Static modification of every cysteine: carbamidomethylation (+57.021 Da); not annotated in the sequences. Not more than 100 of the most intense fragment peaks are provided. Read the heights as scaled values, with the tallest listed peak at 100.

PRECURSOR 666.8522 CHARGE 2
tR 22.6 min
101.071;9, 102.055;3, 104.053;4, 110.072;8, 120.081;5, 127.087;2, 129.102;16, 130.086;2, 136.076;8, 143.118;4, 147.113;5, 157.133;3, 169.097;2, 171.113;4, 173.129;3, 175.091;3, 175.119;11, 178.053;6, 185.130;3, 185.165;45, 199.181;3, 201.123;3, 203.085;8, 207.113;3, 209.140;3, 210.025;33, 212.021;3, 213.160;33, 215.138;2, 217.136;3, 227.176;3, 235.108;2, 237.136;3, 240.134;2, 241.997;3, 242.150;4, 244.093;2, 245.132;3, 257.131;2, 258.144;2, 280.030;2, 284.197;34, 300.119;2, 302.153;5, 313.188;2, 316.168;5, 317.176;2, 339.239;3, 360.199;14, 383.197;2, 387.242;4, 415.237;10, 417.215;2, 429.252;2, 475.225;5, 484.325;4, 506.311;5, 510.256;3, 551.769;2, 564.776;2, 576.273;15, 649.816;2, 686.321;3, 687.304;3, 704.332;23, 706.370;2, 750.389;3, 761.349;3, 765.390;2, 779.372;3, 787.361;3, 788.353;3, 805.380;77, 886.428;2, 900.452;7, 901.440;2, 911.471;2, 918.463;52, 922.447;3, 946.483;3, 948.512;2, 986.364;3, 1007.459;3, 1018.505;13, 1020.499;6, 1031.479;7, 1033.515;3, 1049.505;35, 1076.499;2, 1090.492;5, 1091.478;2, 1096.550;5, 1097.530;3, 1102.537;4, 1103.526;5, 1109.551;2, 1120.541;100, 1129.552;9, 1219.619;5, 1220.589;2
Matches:
* IVAMLTQTDANR, 99%
Chemical formula: C55H97N17O19S
Theoretical neutral mass: 1331.6867 Da
Precursor mass error: +2.3 ppm
Matched intensity: 67%
Bond coverage: 10 of 11
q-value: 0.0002
Protein's organism: Acanthamoeba castellanii
Observed mass: 1331.690 Da
Order not shown by the fragments: A10-N11
Peak assignments: 101.071 [Imm-Q]; 104.053 [Imm-M]; 143.118 [int VA-CO]; 171.113 [int VA]; 175.091 [int AM-CO]; 175.119 [y1]; 185.165 [a2]; 203.085 [int AM]; 213.160 [b2]; 215.138 [int LT]; 217.136 [int ML-CO]; 245.132 [int ML]; 284.197 [b3]; 302.153 [int VAM]; 316.168 [int AML]; 360.199 [y3]; 387.242 [a4]; 415.237 [b4]; 417.215 [int AMLT]; 475.225 [y4]; 551.769 [y10-H2O 2+]; 576.273 [y5]; 686.321 [y6-H2O]; 687.304 [y6-NH3]; 704.332 [y6]; 788.353 [y7-NH3]; 805.380 [y7]; 900.452 [y8-H2O]; 901.440 [y8-NH3]; 918.463 [y8]; 1049.505 [y9]; 1102.537 [y10-H2O]; 1120.541 [y10]; 1219.619 [y11]

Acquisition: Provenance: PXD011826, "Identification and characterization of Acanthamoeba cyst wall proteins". The sample under study is from Acanthamoeba castellanii str. Neff. Experimental condition: strain: Neff; material: purified mature cyst walls. The protease used was trypsin.